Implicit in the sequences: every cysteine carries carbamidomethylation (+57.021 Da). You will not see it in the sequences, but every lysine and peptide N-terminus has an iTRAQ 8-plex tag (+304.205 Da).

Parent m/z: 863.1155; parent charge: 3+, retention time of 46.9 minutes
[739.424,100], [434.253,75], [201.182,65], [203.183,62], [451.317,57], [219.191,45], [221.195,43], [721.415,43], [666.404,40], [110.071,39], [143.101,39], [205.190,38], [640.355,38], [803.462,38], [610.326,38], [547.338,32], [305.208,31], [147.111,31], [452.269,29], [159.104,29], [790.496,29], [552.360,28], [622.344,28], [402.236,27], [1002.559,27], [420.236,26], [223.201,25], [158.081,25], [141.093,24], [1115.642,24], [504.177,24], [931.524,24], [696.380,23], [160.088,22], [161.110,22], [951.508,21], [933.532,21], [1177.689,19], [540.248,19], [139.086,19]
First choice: FTSVPDSM[Oxidation]GMVLAQHNTK, 55%; or FTSVPDSMGM[Oxidation]VLAQHNTK, 45%
Ion assignments for the first candidate: y1 451.32; y2 552.36; y3 666.40; y4 803.46; y4++ 402.24; y5 931.52; y6 1002.56; y7 1115.64; b3 640.36; b4 739.42; b6 951.51; b3-H2O 622.34; b4-H2O 721.42; int(PDSM[Oxidation]G) 504.18; imm(H) 110.07

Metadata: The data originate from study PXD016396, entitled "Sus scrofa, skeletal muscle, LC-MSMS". The material is from Sus scrofa domesticus. Experimental condition: run type: fraction series; strain: Duroc x Landrace x Large White crossbred; material: longissimus dorsi skeletal muscle; multiplexed diets: control (1.31% lysine), lysine deficiency (0.83% lysine), lysine rescue, pooled reference; fraction: 8. Proteolytic enzyme: trypsin. Recorded with HCD fragmentation (instrument: Orbitrap Fusion).